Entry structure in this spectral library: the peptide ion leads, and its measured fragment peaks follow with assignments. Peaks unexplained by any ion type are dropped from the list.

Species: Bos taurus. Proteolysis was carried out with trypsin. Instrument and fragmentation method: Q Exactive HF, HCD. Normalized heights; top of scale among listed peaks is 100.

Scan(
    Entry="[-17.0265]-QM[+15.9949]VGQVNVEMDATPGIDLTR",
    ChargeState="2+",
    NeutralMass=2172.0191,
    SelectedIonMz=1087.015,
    Mz=[129.10,157.10,175.12,186.09,195.08,259.07,276.17,285.16,330.15,358.14,389.25,415.16,432.19,479.22,504.28,543.22,578.30,614.29,642.29,674.39,754.41,756.33,771.43,791.40,855.40,872.48,943.52,1058.55,1189.59,1300.62,1301.60,1318.63,1417.70,1514.72,1531.74,1630.80,1815.90],
    int=[3,3,10,6,3,12,4,29,9,20,16,17,14,3,14,29,4,4,24,3,5,4,100,6,24,21,25,21,26,8,4,48,18,8,48,18,7],
    assignment=["internal VG-CO","internal VG","y1+","internal GQ","b2-CH4SO+","b2+","y2+","internal VGQ","a3+","b3+","y3+","b4+","internal M[+15.9949]VGQ","b5-CH4SO+","y4+","b5+","b6-CH4SO+","a6+","b6+","y6+","y7-NH3+","b7+","y7+","b8-CH4SO+","b8+","y8+","y9+","y10+","y11+","y12-H2O+","y12-NH3+","y12+","y13+","y14-NH3+","y14+","y15+","y17+"]
)
How sure: 99%

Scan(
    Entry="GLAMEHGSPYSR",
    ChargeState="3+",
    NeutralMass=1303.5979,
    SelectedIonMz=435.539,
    Mz=[110.07,136.08,143.12,158.09,171.11,175.12,402.19,522.27,567.76,609.30,666.32,803.39],
    int=[69,19,41,17,18,100,14,11,12,8,27,10],
    assignment=["imm(H)","imm(Y)","a2+","y1-NH3+","b2+","y1+","y7++","y4+","y10++","y5+","y6+","y7+"]
)
How sure: 99%

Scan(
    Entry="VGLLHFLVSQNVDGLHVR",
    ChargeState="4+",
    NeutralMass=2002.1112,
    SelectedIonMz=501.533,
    Mz=[110.07,120.08,129.10,143.12,157.10,171.11,175.12,185.16,206.13,213.16,216.10,251.15,274.19,291.18,340.18,398.22,411.25,421.25,510.77,581.35,667.39,696.38,752.48,780.47,795.44,909.49],
    int=[35,36,12,10,8,8,35,11,13,8,21,9,17,10,7,12,25,7,7,56,20,100,9,38,24,30],
    assignment=["imm(H)","imm(F)","a2+","internal GL-CO","b2+","internal GL","y1+","internal LV-CO","y3++","internal LV","internal SQ","internal LH","y2+","y5++","y6-NH3++","internal LHF","y3+","internal GLLH","y9-NH3++","y5+","b6+","y6+","a7+","b7+","y7+","y8+"]
)
How sure: 99%

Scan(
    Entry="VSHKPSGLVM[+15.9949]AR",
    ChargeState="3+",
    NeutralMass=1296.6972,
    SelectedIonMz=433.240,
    Mz=[110.07,158.09,159.11,175.12,187.11,246.16,246.63,266.16,324.16,329.19,353.19,393.19,400.22,428.26,487.78,492.26,599.82,685.39,749.39,782.45,806.44,846.45,910.55],
    int=[100,13,22,52,13,14,8,24,10,31,12,33,12,37,20,40,14,11,8,92,10,86,8],
    assignment=["imm(H)","y1-NH3+","a2+","y1+","b2+","y2+","y4++","b5-H2O++","b3+","y3-CH4SO+","internal SHK","y3+","y11+++","y4-CH4SO+","y9++","y4+","y11++","y7-CH4SO+","y7+","y8-CH4SO+","b8+","y8+","y9-CH4SO+"]
)
How sure: 99%

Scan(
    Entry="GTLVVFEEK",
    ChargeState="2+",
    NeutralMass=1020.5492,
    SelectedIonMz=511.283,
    Mz=[120.08,129.10,131.08,141.07,147.11,159.08,185.16,187.14,199.15,213.16,215.14,244.17,247.15,249.13,254.15,258.14,272.16,276.16,277.12,376.19,387.19,405.20,552.27,651.33,750.40,863.49],
    int=[50,20,11,12,30,21,44,43,11,24,19,17,13,9,76,34,18,43,16,16,28,24,63,100,67,21],
    assignment=["imm(F)","y1-H2O+","a2+","b2-H2O+","y1+","b2+","internal LV-CO","internal TL-CO","internal VV","internal LV","internal TL","a3+","internal VF","internal FE-CO","b3-H2O+","y2-H2O+","b3+","y2+","internal FE","internal VFE","y3-H2O+","y3+","y4+","y5+","y6+","y7+"]
)
How sure: 99%